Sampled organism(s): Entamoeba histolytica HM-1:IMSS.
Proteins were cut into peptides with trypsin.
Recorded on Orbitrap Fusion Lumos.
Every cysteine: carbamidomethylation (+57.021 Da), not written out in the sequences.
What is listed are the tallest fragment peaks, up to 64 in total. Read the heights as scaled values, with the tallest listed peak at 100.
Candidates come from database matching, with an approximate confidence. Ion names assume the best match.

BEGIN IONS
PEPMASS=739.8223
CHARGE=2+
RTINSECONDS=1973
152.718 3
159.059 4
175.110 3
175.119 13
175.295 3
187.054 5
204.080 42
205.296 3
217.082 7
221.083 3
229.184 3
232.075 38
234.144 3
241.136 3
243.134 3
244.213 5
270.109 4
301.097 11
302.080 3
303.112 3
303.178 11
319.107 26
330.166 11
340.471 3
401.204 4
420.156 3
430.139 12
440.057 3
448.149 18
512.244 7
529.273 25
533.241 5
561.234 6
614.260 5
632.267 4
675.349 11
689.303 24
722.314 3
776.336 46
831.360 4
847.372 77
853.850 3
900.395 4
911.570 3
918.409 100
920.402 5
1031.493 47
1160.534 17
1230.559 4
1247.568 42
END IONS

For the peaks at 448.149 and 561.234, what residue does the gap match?
The gap amounts to 113.085; the matching residue is leucine or isoleucine (L/I) at residue mass 113.084.

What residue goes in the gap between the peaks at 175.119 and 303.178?
The residue mass of glutamine (Q) is 128.059, which matches the gap of 128.059.

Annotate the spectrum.
ion	m/z
y_1	175.119
a_2	204.080
int. SE	217.082
b_2	232.075
int. EL	243.134
b_3-H2O	301.097
y_2	303.178
b_3	319.107
int. SEL	330.166
int. ASEL	401.204
a_4	420.156
b_4-H2O	430.139
b_4	448.149
y_4-NH3	512.244
y_4	529.273
a_5	533.241
b_5	561.234
b_6-H2O	614.260
b_6	632.267
y_5	689.303
y_6	776.336
y_7	847.372
y_8-H2O	900.395
y_8	918.409
y_9	1031.493
y_10	1160.534
y_11	1247.568

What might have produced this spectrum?
CASELAASCPEQR
Conf.: 99%
Other contenders: -

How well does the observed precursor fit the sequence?
Calculation gives m/z 739.8218, hence an error of +0.7 ppm.

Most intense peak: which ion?
For m/z 918.409, the assignment is y_8: the last 8 residues (AASCPEQR), charge 1+.